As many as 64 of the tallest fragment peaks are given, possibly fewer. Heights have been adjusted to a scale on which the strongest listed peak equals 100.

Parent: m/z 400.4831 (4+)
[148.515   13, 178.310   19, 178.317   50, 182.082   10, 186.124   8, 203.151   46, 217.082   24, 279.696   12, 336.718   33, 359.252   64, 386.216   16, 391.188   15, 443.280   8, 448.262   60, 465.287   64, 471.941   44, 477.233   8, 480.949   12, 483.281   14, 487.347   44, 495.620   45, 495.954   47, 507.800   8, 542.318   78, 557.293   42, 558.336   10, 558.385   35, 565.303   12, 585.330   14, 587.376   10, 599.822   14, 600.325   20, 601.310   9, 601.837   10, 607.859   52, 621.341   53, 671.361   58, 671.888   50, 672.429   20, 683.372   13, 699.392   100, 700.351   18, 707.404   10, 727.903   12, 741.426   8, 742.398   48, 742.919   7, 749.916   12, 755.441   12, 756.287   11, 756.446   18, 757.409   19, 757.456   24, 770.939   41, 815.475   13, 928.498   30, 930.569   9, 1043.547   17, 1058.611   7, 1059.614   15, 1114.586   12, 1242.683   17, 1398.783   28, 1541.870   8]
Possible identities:
#1 KGRKANEKERQAAL [0.99]
Mods: none | Elemental formula: C66H119N25O21 | Calculated mass: 1597.9012 Da | Mass error: +1.3 ppm | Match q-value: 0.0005 | Protein: Macrophage-capping protein (CAPG, P40121) | Position in protein: 297-310 | Species: Homo sapiens | Neutral mass: 1597.903 Da | Order not shown by the fragments: none
Peak identities:
186.124 b(2)
203.151 c(2)
279.696 c(5)^2
336.718 c(6)^2
359.252 c(3)
386.216 z(4)
448.262 c(11)^3
465.287 c(8)^2
471.941 y(12)^3
487.347 c(4)
495.620 c(13)^3
495.954 c(13)^3 isotope
542.318 z(5)
557.293 z(10)^2
558.336 y(5)
558.385 c(5)
565.303 y(10)^2
607.859 c(10)^2
621.341 z(11)^2
671.361 z(6)
671.888 c(11)^2
672.429 c(6)
699.392 z(12)^2
707.404 y(12)^2
727.903 z(13)^2
742.919 c(13)^2
815.475 y(7)
928.498 z(8)
1043.547 z(9)+H
1058.611 c(9)
1114.586 z(10)+H
1242.683 z(11)+H
1398.783 z(12)+H

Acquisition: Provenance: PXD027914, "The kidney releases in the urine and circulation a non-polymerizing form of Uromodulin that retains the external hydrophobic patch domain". Sample source (organism): Homo sapiens. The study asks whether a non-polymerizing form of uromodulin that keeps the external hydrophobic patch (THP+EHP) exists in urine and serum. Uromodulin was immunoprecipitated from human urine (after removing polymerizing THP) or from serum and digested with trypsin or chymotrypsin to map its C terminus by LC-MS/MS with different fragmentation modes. Immunoprecipitation with anti-THP+EHP antibody; urea denaturation, TCEP reduction, chloroacetamide alkylation, PNGase F deglycosylation, trypsin/LysC or chymotrypsin digestion, C18 cleanup; Orbitrap Fusion Lumos (CID or EThcD) or Exploris 480 with FAIMS. The sample: method: Orbitrap Fusion Lumos, chymotrypsin digest, EThcD. Proteins were subjected to digestion with chymotrypsin. How were the ions fragmented? By EThcD.